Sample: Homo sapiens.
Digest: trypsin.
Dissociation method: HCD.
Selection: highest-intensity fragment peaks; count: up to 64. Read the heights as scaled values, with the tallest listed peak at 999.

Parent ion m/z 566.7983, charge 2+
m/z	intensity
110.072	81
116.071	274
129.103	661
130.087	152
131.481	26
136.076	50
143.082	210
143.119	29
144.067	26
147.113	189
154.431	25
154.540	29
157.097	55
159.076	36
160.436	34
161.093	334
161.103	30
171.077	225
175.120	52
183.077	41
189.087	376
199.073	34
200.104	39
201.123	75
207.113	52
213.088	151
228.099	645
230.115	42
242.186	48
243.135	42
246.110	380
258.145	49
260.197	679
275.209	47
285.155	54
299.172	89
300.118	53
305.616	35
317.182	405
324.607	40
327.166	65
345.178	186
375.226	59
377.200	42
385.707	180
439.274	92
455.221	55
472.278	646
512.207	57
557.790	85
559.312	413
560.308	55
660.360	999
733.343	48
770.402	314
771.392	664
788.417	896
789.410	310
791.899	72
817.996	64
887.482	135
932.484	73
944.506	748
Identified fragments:
- 129.103: y1-H2O
- 130.087: y1-NH3
- 147.113: y1
- 157.097: internal GV
- 159.076: internal TG
- 161.093: a2
- 171.077: b2-H2O
- 189.087: b2
- 213.088: internal PD
- 228.099: b3-H2O
- 230.115: internal QT
- 242.186: y2-H2O
- 246.110: b3
- 258.145: internal TGV
- 260.197: y2
- 285.155: internal GVQ
- 300.118: internal SPD
- 317.182: a4
- 327.166: b4-H2O
- 345.178: b4
- 375.226: y3
- 385.707: y7-H2O++
- 455.221: b5-H2O
- 472.278: y4
- 557.790: parent-H2O++
- 559.312: y5
- 660.360: y6
- 770.402: y7-H2O
- 771.392: y7-NH3
- 788.417: y7
- 887.482: y8
- 944.506: y9
Matches:
1) STGVQTSPDLK (confidence 99%)
Elemental formula: C47H81N13O19; Precursor mass error: +4.3 ppm; Matched intensity: 82%; Protein match: Inhibitory synaptic factor 2A (INSYN2A, Q6ZSG2); Precursor neutral mass: 1131.582 Da; Residues whose order the peaks leave open: S1-T2